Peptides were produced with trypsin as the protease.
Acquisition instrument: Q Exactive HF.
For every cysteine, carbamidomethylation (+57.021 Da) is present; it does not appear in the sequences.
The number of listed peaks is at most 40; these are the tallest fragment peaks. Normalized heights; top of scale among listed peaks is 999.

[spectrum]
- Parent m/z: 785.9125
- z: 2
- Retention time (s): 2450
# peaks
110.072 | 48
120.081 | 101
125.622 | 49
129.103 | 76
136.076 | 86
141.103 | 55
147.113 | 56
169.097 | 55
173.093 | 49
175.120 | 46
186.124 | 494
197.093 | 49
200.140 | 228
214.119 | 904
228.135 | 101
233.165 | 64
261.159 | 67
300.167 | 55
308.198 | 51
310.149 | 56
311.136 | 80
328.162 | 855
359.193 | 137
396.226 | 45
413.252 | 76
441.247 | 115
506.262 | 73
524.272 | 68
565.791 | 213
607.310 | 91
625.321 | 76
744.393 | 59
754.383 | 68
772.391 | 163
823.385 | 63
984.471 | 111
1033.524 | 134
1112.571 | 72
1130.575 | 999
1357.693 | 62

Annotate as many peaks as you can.
147.11 is y1, 359.19 is y3, 506.26 is y4, 607.31 is y5, 823.39 is y7, 1033.52 is y9, 1130.58 is y10, 565.79 is y10++, 1357.69 is y12, 214.12 is b2, 328.16 is b3, 441.25 is b4, 129.10 is y1-H2O, 1112.57 is y10-H2O, 197.09 is b2-NH3, 310.15 is b3-H2O, 311.14 is b3-NH3, 186.12 is a2, 300.17 is a3, 413.25 is a4, 200.14 is NI-CO internal, 228.14 is NI internal, 308.20 is IPP internal, 524.27 is PPLSE internal, 625.32 is PPLSET internal, 120.08 is F immonium

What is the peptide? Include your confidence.
NVNIPPLSETFPDK, 99%

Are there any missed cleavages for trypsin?
Zero.

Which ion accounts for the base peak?
The peak at m/z 1130.575 is assigned to y10, which represents the last 10 residues (PPLSETFPDK), charge 1+.

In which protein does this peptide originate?
Pro-phenoloxidase 2 (PPO2, C0LV92, Locusta migratoria), residues 143 to 156.